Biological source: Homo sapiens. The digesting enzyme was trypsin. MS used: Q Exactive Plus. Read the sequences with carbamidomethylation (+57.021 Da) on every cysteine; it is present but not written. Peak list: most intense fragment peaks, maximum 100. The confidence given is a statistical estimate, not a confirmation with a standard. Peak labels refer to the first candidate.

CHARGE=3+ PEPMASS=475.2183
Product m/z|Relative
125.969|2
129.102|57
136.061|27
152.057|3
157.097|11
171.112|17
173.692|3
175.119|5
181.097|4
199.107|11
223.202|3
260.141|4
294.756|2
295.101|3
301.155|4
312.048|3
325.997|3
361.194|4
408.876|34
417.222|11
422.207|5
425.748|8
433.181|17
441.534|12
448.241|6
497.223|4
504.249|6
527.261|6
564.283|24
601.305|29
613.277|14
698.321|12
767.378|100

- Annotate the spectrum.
  175.119 is y1+ +R, 417.222 is y3+ +QN, 504.249 is y4+ +S, 601.305 is y5+ +P, 301.155 is y5++, 433.181 is y7++ +PS(+79.97), 497.223 is y8++ +K, 613.277 is y10++ +TM, 441.534 is y11+++ +P, 199.107 is b2+ +TP, 767.378 is y7-H3PO4+, 448.241 is y8-H3PO4++, 564.283 is y10-H3PO4++, 181.097 is b2-H2O+, 171.112 is a2+, 260.141 is internal-MK

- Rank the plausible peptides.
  {"TPTMKPS(+79.97)PSQNR": 0.99}